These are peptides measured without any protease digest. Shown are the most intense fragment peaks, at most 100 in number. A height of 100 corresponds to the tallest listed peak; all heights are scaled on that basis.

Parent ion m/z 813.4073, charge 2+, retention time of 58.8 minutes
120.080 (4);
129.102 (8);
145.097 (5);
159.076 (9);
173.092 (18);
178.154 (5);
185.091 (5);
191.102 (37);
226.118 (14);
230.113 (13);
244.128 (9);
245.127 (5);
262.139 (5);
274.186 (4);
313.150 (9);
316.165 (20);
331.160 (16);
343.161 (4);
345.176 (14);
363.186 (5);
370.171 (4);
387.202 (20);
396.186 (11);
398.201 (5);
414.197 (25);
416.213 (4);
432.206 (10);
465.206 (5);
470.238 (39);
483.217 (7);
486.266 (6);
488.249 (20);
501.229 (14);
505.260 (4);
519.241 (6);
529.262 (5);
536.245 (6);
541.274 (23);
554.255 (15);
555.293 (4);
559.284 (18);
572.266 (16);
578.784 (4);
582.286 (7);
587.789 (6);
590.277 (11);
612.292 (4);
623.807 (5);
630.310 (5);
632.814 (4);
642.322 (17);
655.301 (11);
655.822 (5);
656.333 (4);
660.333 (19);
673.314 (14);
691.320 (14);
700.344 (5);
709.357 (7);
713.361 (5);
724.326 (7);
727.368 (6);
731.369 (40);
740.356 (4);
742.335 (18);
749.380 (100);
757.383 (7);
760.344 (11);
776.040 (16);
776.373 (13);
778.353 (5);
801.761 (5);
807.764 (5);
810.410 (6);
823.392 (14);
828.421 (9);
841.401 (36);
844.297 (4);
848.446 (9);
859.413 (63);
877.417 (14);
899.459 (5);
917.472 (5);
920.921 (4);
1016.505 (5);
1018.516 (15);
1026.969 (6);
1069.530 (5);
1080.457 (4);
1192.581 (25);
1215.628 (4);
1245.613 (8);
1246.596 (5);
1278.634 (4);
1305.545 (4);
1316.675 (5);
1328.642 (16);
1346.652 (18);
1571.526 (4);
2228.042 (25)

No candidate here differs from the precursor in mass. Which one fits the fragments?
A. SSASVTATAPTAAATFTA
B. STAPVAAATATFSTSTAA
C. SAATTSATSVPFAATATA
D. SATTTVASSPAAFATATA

Answer: C
The b and y ion matches total 3 for A, 1 for B, 16 for C and 5 for D.

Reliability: 0.99
Assignments:
y2	191.102
y3	262.139
y4	363.186
y6	505.260
y8	749.380
y9	848.446
b2	159.076
b3	230.113
b4	331.160
b5	432.206
b6	519.241
b7	590.277
b8	691.320
b9	778.353
b10	877.417
b13	1192.581
y2-H2O	173.092
y3-H2O	244.128
y4-H2O	345.176
y5-H2O	416.213
y8-H2O	731.369
y10-H2O	917.472
y11-H2O	1018.516
b4-H2O	313.150
b5-H2O	414.197
b6-H2O	501.229
b7-H2O	572.266
b8-H2O	673.314
b9-H2O	760.344
b10-H2O	859.413
b14-H2O	1245.613
b15-H2O	1346.652
internal PF	245.127
internal PFA	316.165
internal PFAA	387.202
internal PFAAT	488.249
internal PFAATA	559.284
imm F	120.080